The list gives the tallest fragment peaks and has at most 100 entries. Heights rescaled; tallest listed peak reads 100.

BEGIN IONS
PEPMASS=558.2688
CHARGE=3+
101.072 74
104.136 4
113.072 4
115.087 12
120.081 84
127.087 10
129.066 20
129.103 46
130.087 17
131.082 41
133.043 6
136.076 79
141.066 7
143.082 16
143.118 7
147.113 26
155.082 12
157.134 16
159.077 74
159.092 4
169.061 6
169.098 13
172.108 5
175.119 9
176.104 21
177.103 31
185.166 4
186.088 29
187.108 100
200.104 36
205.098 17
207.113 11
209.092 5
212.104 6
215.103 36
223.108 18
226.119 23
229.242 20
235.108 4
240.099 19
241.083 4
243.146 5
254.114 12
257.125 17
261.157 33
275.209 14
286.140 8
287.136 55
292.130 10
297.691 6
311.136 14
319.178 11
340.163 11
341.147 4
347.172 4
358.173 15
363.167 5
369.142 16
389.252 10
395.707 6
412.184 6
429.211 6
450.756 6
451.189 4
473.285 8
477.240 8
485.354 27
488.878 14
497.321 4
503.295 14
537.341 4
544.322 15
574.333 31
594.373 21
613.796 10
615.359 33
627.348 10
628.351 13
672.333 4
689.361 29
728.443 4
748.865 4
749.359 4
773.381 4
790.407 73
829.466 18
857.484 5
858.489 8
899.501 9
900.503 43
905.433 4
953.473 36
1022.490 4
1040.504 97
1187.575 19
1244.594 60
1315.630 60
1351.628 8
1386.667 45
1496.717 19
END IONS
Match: TGQAAGFSYTDANKNK (99%)
Calculated monoisotopic mass: 1671.7853 Da | Precursor mass error: -0.4 ppm | Intensity explained: 66% | Cleavages seen: 14 of 15 | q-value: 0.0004 | Order not fixed by the main ion series: T1-G2
Fragment annotation: 101.072 -> immonium Q, 115.087 -> internal AA-CO, 120.081 -> immonium F, 129.066 -> internal AG, 129.103 -> y1-H2O, 130.087 -> y1-NH3, 131.082 -> y2 2+, 136.076 -> immonium Y, 141.066 -> b2-H2O, 143.082 -> internal AA, 147.113 -> y1, 159.077 -> b2, 172.108 -> internal QA-CO, 177.103 -> internal GF-CO, 186.088 -> internal GQ, 200.104 -> internal QA, 205.098 -> internal GF, 207.113 -> internal FS-CO, 235.108 -> internal FS, 243.146 -> y2-H2O, 257.125 -> internal GQA, 261.157 -> y2, 287.136 -> b3, 292.130 -> internal GFS, 340.163 -> b4-H2O, 341.147 -> b4-NH3, 347.172 -> internal AAGF, 358.173 -> b4, 363.167 -> internal AGFS, 389.252 -> y3, 395.707 -> y7 2+, 412.184 -> b5-NH3, 429.211 -> b5, 477.240 -> y8 2+, 503.295 -> y4, 574.333 -> y5, 613.796 -> y11-H2O 2+, 672.333 -> y6-NH3, 689.361 -> y6, 748.865 -> y14-H2O 2+, 749.359 -> y14-NH3 2+, 773.381 -> y7-NH3, 790.407 -> y7, 953.473 -> y8, 1022.490 -> y9-H2O, 1040.504 -> y9, 1187.575 -> y10, 1244.594 -> y11, 1315.630 -> y12, 1386.667 -> y13, 1496.717 -> y14-H2O

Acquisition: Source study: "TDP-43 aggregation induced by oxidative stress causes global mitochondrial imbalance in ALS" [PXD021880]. The sample derives from Mus musculus. Enzyme: trypsin. The instrument in this experiment was Q Exactive HF. Multiply charged fragments may be listed at their singly charged m/z, since the data were charge-deconvoluted.